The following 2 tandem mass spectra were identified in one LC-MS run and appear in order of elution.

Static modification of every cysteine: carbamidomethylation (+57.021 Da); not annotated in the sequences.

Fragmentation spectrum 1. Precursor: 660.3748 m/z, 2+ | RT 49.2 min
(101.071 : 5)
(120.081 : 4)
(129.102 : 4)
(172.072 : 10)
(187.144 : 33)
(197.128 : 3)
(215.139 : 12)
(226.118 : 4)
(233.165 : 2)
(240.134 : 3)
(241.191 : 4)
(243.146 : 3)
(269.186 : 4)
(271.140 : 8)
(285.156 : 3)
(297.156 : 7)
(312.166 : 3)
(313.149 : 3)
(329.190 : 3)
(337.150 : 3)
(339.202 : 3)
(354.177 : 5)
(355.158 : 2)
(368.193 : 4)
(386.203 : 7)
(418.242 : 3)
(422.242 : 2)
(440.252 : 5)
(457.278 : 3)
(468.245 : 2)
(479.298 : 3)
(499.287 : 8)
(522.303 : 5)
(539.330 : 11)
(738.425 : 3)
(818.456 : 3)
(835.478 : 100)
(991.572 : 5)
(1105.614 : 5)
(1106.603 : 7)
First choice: TLNGVPAQPLGPR (prob. 99%)
Calculated monoisotopic mass: 1318.7357 Da | Precursor error: -0.5 ppm | Observed mass: 1318.735 Da
Fragment ions: y3 329.190 | y5 539.330 | y7 738.425 | y8 835.478 | y8²⁺ 418.242 | y11 1105.614 | b2 215.139 | b4 386.203 | y3-NH3 312.166 | y5-NH3 522.303 | y8-NH3 818.456 | b2-H2O 197.128 | b4-H2O 368.193 | b5-NH3 468.245 | a2 187.144 | int NG 172.072 | int QP 226.118 | int NGV 271.140 | int LNG 285.156 | int PAQ 297.156 | int QPL 339.202 | immonium Q 101.071

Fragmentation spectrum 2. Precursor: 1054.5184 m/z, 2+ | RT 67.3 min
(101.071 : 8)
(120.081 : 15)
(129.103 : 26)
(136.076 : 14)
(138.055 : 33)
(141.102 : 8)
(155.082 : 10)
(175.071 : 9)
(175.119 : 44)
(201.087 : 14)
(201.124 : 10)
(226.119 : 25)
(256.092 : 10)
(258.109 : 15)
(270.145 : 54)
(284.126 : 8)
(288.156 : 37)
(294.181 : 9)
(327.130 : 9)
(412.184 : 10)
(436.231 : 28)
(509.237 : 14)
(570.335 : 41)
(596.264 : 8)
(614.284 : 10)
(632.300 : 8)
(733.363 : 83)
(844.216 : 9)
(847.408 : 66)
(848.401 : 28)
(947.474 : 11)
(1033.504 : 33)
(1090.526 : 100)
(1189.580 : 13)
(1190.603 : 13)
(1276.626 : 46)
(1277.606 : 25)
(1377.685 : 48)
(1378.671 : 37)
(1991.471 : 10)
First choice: SSLAEGSVTSVGSVNPAENFR (prob. 99%)
Calculated monoisotopic mass: 2107.0182 Da | Precursor error: +1.9 ppm | Observed mass: 2107.022 Da
Fragment ions: y1 175.119 | y3 436.231 | y6 733.363 | y7 847.408 | y9 1033.504 | y10 1090.526 | y11 1189.580 | y12 1276.626 | y13 1377.685 | b2 175.071 | b3 288.156 | b3-H2O 270.145 | b7-H2O 614.284 | int AE 201.087 | int SL 201.124 | int AEG 258.109 | int NPAE 412.184 | immonium F 120.081

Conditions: Source organism: Homo sapiens. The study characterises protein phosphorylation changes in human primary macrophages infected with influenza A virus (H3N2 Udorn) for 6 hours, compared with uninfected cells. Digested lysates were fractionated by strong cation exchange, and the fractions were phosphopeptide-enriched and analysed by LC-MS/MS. HEPES/NP-40 lysis, reduction, alkylation, in-solution trypsin digestion, C18 desalting, SCX fractionation, Fe-IMAC phosphopeptide enrichment; EASY-nLC C18 nano-LC on a Q Exactive, positive-mode DDA top-10 HCD, 110 min gradient. Sample details: material: primary macrophages; treatment: influenza A virus infection (H3N2 Udorn); time: 6 h; extract: phosphopeptide enrichment (iron affinity); method: Q Exactive positive DDA top10 HCD, 110 min gradient. The experiment used HCD for fragmentation.